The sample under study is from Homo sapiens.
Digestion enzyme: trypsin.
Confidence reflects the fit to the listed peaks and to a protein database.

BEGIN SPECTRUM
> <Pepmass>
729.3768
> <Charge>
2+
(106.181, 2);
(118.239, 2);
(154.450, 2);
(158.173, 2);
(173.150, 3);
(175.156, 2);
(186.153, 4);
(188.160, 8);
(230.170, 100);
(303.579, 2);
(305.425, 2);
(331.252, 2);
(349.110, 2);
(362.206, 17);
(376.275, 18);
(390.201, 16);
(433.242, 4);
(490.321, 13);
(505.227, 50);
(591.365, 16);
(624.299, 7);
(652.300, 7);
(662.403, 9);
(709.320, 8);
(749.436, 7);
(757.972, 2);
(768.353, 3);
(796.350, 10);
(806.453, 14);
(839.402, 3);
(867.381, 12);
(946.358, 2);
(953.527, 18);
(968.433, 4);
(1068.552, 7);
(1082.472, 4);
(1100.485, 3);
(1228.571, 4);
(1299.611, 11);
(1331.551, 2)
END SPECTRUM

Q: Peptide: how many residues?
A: Residue count: 9.

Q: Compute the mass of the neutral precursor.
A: 1456.739 Da, calculated as (m/z − 1.00728) × 2.

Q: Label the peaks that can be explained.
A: 376.275 (y1 +K[+229.1629]), 490.321 (y2 +N), 591.365 (y3 +T), 662.403 (y4 +A), 749.436 (y5 +S), 806.453 (y6 +G), 953.527 (y7 +F), 1068.552 (y8 +D), 390.201 (b1 +[+229.1629]-C[+57.0215]), 505.227 (b2 +D), 652.300 (b3 +F), 709.320 (b4 +G), 796.350 (b5 +S), 867.381 (b6 +A), 968.433 (b7 +T), 1082.472 (b8 +N), 362.206 (a1), 624.299 (a3), 768.353 (a5), 230.170 (cleaved tag)

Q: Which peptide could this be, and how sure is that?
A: [+229.1629]-C[+57.0215]DFGSATNK[+229.1629]
Match probability: 99%

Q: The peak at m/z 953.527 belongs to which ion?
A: The annotation at m/z 953.527 is y7, which stands for the last 7 residues (FGSATNK), charge 1+.